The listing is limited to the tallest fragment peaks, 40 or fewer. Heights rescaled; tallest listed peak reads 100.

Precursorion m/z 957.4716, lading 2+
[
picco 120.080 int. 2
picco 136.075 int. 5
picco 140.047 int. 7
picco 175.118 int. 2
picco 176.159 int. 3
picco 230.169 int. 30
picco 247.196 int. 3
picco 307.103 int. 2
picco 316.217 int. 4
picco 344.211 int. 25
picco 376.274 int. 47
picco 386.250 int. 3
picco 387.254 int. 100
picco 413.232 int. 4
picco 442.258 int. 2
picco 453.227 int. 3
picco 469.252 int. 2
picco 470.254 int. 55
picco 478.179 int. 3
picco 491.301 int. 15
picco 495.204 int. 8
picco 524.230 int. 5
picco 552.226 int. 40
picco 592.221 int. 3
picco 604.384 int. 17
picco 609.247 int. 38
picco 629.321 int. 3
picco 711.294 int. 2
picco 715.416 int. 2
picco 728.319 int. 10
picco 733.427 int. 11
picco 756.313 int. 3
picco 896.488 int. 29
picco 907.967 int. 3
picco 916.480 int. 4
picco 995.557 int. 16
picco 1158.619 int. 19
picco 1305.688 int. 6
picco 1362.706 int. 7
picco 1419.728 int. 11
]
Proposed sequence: [TMT6plex]-NC[Trioxidation]GGFYVYELDK[TMT6plex]
Est. probability: 90%
Lower-ranked matches: none
Elemental formula: C80[13C]8H130N16[15N]2O27S
Mass error: +0.2 ppm
Matched intensity: 64%
Cleavages seen: 11 of 11
Precursor neutral mass: 1912.929 Da
Annotated peaks:
| m/z | ion |
|---|---|
| 376.274 | y1+ |
| 552.226 | b3+ |
| 609.247 | b4+ |
| 230.169 | intact tag |
| 896.488 | y5+ |
| 344.211 | b1+ |
| 1158.619 | y7+ |
| 604.384 | y3+ |
| 995.557 | y6+ |
| 491.301 | y2+ |
| 733.427 | y4+ |
| 1419.728 | y10+ |
| 728.319 | a5+ |
| 495.204 | b2+ |
| 1362.706 | y9+ |
| 1305.688 | y8+ |
| 136.075 | imm Y |
| 524.230 | a3+ |
| 316.217 | a1+ |
| 756.313 | b5+ |
| 592.221 | b4-NH3+ |
| 478.179 | b2-NH3+ |
| 715.416 | y4-H2O+ |
| 120.080 | imm F |

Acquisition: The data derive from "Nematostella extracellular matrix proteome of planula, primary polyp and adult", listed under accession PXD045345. This one is from Nematostella vectensis. Recorded for this sample: material: decellularized mesoglea (extracellular matrix). Enzyme used for proteolysis: trypsin. Spectra were acquired on Q Exactive.